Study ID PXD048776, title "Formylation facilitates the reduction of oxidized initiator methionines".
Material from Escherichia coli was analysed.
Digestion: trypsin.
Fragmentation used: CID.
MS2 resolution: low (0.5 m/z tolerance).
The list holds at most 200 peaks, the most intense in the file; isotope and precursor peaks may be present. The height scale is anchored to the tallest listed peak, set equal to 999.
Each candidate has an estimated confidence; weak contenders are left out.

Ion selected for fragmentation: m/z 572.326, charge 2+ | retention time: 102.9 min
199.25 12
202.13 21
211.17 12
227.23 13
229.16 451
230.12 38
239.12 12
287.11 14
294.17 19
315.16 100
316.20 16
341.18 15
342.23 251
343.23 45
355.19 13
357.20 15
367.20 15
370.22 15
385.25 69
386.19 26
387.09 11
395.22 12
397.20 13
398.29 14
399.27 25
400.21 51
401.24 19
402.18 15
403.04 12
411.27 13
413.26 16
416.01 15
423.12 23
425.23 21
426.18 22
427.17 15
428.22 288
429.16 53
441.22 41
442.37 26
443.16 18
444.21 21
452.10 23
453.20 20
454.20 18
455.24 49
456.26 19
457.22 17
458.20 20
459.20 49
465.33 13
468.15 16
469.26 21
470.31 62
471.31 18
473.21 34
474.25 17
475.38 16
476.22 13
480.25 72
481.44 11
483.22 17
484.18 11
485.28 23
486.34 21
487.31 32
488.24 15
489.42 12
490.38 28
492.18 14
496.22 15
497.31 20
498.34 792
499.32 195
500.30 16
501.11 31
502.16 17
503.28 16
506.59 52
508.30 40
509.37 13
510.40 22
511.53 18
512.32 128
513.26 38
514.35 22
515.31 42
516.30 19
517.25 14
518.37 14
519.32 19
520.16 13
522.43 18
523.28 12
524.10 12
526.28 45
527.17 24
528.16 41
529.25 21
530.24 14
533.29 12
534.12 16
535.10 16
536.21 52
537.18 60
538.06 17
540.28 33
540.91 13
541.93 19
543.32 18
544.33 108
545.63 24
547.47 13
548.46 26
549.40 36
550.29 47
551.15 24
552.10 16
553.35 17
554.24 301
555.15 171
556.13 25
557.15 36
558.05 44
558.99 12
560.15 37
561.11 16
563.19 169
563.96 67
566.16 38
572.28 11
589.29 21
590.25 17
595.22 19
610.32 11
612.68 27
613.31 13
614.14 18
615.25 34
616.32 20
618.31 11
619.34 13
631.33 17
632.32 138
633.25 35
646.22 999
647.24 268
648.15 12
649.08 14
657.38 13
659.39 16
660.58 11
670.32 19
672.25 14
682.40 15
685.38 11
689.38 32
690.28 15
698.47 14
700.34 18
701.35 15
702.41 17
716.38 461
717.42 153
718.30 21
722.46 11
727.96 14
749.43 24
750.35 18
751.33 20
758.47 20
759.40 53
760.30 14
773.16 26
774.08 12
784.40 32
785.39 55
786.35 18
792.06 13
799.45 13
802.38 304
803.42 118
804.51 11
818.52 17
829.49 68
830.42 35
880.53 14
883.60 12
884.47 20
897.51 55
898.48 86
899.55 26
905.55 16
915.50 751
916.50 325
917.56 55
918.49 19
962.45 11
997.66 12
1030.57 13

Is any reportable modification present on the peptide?
Yes. Modification entry: oxidation on M6.

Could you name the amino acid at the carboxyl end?
Leucine or isoleucine [L/I].

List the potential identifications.
- SNLIGM(+15.99)GILPL, 99%

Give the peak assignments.
229.16 is y2 +PL | 342.23 is y3 +L | 455.24 is y4 +I | 512.32 is y5 +G | 716.38 is y7 +GM(+15.99) | 829.49 is y8 +I | 202.13 is b2 +SN | 315.16 is b3 +L | 428.22 is b4 +I | 485.28 is b5 +G | 632.32 is b6 +M(+15.99) | 689.38 is b7 +G | 802.38 is b8 +I | 915.50 is b9 +L | 615.25 is b6-NH3 | 784.40 is b8-H2O | 785.39 is b8-NH3 | 897.51 is b9-H2O | 898.48 is b9-NH3 | 400.21 is a4 | 563.19 is parent-H2O 2+ | 429.16 is b4 isotope | 456.26 is y4 isotope | 513.26 is y5 isotope | 633.25 is b6 isotope | 690.28 is b7 isotope | 717.42 is y7 isotope | 786.35 is b8-NH3 isotope | 803.42 is b8 isotope | 830.42 is y8 isotope | 899.55 is b9-NH3 isotope | 916.50 is b9 isotope

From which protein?
Aconitate hydratase A (acnA, P25516), residues 804 to 814.

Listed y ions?
y2, y3, y4, y5, y7 and y8.

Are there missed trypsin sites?
No, none.